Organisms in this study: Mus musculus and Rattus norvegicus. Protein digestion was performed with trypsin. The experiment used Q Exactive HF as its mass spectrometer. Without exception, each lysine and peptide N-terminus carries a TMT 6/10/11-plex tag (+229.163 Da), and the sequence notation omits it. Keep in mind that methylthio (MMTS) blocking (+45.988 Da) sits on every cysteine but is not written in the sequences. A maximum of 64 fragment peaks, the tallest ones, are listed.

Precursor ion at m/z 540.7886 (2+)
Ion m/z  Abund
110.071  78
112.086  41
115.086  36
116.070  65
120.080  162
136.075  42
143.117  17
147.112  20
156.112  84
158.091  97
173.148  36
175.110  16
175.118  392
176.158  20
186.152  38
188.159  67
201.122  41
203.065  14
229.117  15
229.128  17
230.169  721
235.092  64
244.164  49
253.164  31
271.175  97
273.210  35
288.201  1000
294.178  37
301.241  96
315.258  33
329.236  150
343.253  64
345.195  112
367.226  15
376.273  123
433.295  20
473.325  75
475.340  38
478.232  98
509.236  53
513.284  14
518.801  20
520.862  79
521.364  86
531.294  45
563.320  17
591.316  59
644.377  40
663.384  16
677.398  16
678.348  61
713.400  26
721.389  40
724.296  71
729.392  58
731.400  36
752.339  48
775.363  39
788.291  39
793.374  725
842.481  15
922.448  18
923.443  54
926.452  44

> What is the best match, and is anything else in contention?
VCLSDLR
Estimated confidence: probable
Lower-ranked matches: VCISDLR, unlikely

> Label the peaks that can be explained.
112.086 immonium R-NH3
158.091 y1-NH3
175.118 y1
201.122 internal LS
203.065 internal SD
229.117 internal DL
230.169 cleaved tag
271.175 y2-NH3
288.201 y2
301.241 a1
329.236 b1
478.232 b2
563.320 a3
591.316 b3
678.348 b4
752.339 y6
775.363 b5-H2O
793.374 b5

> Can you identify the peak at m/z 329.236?
Identity of m/z 329.236: b1 - the first residue (V), charge 1+.